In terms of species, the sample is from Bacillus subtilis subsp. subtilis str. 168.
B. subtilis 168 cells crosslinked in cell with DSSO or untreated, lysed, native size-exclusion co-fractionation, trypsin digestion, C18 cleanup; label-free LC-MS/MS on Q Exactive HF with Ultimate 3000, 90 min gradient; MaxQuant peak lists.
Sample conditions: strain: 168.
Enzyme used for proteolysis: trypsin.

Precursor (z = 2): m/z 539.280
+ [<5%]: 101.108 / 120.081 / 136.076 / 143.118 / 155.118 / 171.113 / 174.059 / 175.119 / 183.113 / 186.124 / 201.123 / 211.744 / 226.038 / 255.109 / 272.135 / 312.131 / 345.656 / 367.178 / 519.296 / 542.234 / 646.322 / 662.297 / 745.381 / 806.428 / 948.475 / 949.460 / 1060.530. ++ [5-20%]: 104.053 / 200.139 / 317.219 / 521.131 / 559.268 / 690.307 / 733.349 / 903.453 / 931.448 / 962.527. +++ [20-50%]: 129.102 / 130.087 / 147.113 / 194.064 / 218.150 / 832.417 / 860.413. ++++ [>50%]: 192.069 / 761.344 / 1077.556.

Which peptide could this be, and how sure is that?
* DRGMVMAVAK, confident, 99%

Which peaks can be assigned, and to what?
101.108 (immonium K); 104.053 (immonium M); 129.102 (y1-18); 130.087 (y1-17); 143.118 (AV-28 internal); 147.113 (y1); 171.113 (AV internal); 200.139 (y2-18); 201.123 (y2-17); 218.150 (y2); 255.109 (b2-17); 272.135 (b2); 312.131 (b3-17); 317.219 (y3); 345.656 (b6^2); 519.296 (y5); 559.268 (b5); 690.307 (b6); 733.349 (a7); 761.344 (b7); 806.428 (y8); 832.417 (a8); 860.413 (b8); 903.453 (a9); 931.448 (b9); 962.527 (y9); 1077.556 (p)

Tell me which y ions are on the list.
y1, y2, y3, y5, y8 and y9.

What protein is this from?
Threonine synthase (thrC, P04990), residues 60 to 69.